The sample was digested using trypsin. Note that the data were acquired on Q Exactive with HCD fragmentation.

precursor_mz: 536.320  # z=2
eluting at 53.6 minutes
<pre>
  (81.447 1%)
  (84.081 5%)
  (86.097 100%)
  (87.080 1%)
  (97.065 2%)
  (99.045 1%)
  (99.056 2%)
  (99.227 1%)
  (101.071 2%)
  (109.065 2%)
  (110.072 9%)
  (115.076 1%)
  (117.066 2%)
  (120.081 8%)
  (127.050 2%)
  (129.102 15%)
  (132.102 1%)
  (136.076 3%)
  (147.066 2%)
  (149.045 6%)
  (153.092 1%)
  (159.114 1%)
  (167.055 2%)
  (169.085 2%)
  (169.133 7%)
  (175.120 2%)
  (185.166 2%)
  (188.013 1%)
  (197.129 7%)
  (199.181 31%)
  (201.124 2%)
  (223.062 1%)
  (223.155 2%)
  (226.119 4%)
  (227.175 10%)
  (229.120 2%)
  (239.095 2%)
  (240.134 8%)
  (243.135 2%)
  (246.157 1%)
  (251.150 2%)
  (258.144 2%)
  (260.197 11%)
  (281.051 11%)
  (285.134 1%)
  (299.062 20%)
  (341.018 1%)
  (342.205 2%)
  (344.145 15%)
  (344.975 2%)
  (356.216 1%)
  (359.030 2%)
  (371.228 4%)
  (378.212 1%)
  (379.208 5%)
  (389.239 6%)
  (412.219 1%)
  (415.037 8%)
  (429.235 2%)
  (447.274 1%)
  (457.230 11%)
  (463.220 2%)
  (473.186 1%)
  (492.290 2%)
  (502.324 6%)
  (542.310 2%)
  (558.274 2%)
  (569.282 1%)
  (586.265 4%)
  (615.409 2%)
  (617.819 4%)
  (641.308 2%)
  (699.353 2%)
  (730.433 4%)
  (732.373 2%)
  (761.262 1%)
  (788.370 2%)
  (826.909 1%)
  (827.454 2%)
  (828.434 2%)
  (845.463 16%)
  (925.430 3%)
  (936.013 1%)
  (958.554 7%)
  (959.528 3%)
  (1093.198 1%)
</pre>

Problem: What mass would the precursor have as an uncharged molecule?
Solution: 1070.625 Da, obtained as 2 × (m/z − 1.00728).

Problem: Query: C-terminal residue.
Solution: That is leucine or isoleucine (L/I).

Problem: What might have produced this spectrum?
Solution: ILDDILEKL
Probability: 0.99

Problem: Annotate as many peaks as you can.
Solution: 86.097 L/I immonium, 199.181 a2, 845.463 y7, 344.145 internal-LDD, 260.197 y2, 457.230 b4, 227.175 b2, 240.134 internal-EK-H2O, 958.554 y8, 502.324 y4, 389.239 y3, 84.081 K-NH3 immonium, 730.433 y6, 371.228 y3-H2O, 201.124 internal-LD-CO, 429.235 a4, 258.144 internal-EK, 243.135 internal-LE, 342.205 b3, 827.454 y7-H2O, 615.409 y5, 828.434 y7-NH3, 229.120 internal-LD, 356.216 internal-ILE, 132.102 y1

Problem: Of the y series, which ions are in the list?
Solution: y1, y2, y3, y4, y5, y6, y7 and y8.

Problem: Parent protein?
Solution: Oxidoreductase (ANACAC_00377, B0MA04, Anaerostipes caccae), residues 127 to 135.

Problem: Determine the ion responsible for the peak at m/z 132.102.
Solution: The identity of the m/z 132.102 peak is y1: the last residue (L), charge 1+.